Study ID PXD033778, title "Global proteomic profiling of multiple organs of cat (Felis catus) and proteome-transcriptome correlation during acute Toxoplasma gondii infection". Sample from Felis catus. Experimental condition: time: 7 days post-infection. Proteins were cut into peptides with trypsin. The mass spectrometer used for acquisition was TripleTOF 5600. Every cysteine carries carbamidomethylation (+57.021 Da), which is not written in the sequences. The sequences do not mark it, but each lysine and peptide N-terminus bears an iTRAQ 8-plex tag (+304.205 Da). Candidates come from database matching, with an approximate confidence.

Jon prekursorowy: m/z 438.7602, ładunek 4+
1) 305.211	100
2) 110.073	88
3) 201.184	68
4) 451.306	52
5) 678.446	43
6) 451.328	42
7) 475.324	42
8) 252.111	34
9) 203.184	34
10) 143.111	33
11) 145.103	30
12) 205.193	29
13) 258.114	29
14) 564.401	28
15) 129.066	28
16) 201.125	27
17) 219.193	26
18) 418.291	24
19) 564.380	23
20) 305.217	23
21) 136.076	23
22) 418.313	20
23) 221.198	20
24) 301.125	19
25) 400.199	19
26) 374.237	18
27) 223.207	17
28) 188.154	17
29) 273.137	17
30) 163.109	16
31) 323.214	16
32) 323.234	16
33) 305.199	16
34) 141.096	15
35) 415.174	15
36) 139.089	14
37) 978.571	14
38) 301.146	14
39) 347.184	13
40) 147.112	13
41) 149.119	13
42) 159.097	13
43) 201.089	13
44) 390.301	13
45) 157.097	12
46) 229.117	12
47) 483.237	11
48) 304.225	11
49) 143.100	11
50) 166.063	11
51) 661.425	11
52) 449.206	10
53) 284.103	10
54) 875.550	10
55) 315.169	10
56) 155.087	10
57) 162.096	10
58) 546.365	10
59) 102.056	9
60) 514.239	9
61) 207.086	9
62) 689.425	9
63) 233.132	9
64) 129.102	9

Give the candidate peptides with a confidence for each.
IGAEVYHNLK
Reliability: confident
Other contenders: none close

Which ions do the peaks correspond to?
mz,ion
102.06,immonium E
110.07,immonium H
136.08,immonium Y
305.21,tag ion
390.30,a(1)
400.20,internal VYH
415.17,internal YHN
418.29,b(1)
475.32,b(2)
514.24,internal VYHN
546.37,b(3)
564.40,y(2)
661.43,y(3)-NH3
678.45,y(3)
978.57,y(5)

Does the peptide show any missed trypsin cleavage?
None present.